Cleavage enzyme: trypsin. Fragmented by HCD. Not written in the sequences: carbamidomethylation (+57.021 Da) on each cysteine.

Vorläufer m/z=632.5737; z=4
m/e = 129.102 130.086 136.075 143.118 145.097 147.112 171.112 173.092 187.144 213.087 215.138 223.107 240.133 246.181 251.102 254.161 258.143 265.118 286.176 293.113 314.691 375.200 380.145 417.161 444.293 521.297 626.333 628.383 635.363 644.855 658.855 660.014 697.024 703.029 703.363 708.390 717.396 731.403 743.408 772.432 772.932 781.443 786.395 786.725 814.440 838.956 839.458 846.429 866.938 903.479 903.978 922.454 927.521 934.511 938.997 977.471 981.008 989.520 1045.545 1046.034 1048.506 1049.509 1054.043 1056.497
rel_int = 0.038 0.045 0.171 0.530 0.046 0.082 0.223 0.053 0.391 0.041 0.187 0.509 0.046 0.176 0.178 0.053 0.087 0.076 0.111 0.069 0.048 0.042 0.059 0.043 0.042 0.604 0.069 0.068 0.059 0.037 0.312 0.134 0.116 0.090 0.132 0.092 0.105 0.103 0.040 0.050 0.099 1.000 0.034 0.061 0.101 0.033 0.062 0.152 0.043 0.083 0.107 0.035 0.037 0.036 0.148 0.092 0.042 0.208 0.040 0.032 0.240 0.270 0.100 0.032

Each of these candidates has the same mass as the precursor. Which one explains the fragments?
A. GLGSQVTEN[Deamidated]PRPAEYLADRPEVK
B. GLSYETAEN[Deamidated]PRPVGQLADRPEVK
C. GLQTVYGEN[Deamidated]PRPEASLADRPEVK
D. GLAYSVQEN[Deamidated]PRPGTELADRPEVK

Candidate B. How many b and y ions does each candidate match? 9 for A, 20 for B, 9 for C and 9 for D.

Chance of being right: 0.98
Annotated peaks: y1-H2O (129.102); y1-NH3 (130.086); imm Y (136.075); a2 (143.118); internal TA-CO (145.097); y1 (147.112); b2 (171.112); internal TA (173.092); internal N[Deamidated]P (213.087); internal SY-CO (223.107); b3-H2O (240.133); y2 (246.181); internal SY (251.102); internal PR (254.161); b3 (258.143); internal YE-CO (265.118); internal YE (293.113); y5²⁺ (314.691); internal SYE (380.145); internal TAEN[Deamidated] (417.161); y14³⁺ (521.297); y17³⁺ (626.333); y5 (628.383); internal PRPVGQ (635.363); y18³⁺ (660.014); y19³⁺ (703.029); y19³⁺+i (703.363); y6 (743.408); y14-H2O²⁺ (772.432); y14-NH3²⁺ (772.932); y14²⁺ (781.443); y21³⁺ (786.395); y21³⁺+i (786.725); y7 (814.440); y15²⁺ (838.956); y15²⁺+i (839.458); y16²⁺ (903.479); y16²⁺+i (903.978); y8 (927.521); y17²⁺ (938.997); y18-NH3²⁺ (981.008); y18²⁺ (989.520); y19²⁺ (1054.043)